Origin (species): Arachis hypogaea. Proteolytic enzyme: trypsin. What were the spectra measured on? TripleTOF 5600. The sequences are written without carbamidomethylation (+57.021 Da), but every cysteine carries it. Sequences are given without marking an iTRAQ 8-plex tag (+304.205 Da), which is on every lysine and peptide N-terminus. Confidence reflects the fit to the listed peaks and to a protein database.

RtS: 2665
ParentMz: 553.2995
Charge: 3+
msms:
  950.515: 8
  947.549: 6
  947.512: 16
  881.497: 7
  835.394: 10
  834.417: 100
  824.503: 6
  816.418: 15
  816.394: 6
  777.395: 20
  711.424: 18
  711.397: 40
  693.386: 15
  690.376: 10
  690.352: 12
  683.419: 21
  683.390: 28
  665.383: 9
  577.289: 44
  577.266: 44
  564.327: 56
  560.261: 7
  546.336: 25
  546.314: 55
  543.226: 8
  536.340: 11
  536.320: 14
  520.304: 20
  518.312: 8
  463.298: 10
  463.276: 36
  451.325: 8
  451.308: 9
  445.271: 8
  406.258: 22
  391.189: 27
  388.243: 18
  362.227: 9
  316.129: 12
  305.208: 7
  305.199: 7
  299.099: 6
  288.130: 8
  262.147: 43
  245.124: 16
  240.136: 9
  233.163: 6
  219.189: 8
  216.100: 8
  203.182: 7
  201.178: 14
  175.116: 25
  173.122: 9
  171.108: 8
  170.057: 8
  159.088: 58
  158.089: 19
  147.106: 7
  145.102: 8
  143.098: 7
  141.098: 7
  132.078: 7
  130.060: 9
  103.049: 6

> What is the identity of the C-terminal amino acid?
Arginine, i.e. R.

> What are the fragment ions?
158.089	y1-NH3
159.088	imm. W
175.116	y1
245.124	y2-NH3
262.147	y2
288.130	int(WE-CO)
305.208	whole tag
316.129	int(WE)
391.189	y3
406.258	b1
445.271	b2-H2O
463.276	b2
536.340	a3
546.314	b3-H2O
564.327	b3
577.266	y4
690.352	y5
693.386	b4-H2O
711.397	b4
777.395	y6
816.394	y7-H2O
834.417	y7
881.497	b6
947.512	y8
950.515	b7-H2O

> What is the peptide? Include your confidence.
TGTFLGSLWESR - 99%

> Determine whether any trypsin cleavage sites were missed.
No, none.

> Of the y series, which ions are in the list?
y1, y2, y3, y4, y5, y6, y7 and y8.